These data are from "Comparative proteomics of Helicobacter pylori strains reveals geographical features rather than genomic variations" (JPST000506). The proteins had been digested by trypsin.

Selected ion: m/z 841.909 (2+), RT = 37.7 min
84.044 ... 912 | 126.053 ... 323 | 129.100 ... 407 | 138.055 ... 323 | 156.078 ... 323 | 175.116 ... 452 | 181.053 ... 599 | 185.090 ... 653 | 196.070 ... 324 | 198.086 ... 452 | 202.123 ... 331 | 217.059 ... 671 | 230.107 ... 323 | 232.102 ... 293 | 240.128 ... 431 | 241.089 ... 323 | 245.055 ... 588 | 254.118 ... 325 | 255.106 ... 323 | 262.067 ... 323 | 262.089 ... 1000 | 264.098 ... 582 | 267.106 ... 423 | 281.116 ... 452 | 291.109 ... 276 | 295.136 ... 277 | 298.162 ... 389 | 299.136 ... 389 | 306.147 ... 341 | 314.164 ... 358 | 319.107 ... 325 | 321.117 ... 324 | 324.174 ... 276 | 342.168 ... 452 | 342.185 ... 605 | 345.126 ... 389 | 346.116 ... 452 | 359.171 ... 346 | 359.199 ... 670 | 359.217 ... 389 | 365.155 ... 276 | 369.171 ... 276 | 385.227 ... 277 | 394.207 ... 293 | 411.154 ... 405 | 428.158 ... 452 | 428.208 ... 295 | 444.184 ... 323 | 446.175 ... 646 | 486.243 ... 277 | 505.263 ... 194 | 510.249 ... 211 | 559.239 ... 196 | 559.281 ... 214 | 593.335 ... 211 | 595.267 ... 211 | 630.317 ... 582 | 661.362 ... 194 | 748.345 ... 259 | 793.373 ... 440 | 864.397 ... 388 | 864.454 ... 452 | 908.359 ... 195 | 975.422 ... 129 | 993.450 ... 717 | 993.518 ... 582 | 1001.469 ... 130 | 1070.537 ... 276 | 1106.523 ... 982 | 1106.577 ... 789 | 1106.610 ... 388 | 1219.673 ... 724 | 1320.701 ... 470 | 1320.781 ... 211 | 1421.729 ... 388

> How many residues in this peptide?
Residues: 15.

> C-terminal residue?
It is arginine (R).

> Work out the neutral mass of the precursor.
The value is 1681.803 Da, the product of (m/z − 1.00728) and 2.

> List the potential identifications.
1. M[Oxidation]NTTILEAYAAEPSR | 0.99

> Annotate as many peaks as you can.
| m/z | ion |
|---|---|
| 175.116 | y1 |
| 359.199 | y3 |
| 559.281 | y5 |
| 630.317 | y6 |
| 793.373 | y7 |
| 864.397 | y8 |
| 993.450 | y9 |
| 1106.523 | y10 |
| 1219.673 | y11 |
| 1320.701 | y12 |
| 1421.729 | y13 |
| 262.089 | b2 |
| 342.185 | y3-NH3 |
| 975.422 | y9-H2O |
| 198.086 | b2-CH4SO |
| 245.055 | b2-NH3 |
| 299.136 | b3-CH4SO |
| 345.126 | b3-H2O |
| 346.116 | b3-NH3 |
| 446.175 | b4-H2O |
| 559.239 | b5-H2O |
| 306.147 | AYA internal |
| 314.164 | LEA internal |
| 369.171 | AAEP internal |
| 84.044 | Imm-E-H2O |

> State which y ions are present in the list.
y1, y3, y5, y6, y7, y8, y9, y10, y11, y12 and y13.

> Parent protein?
Acetone carboxylase subunit beta (BB406_06760, A0AAE5P038, Helicobacter pylori), residues 223 to 237 (not unique: other genes encoding it, 33).

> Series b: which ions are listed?
b2.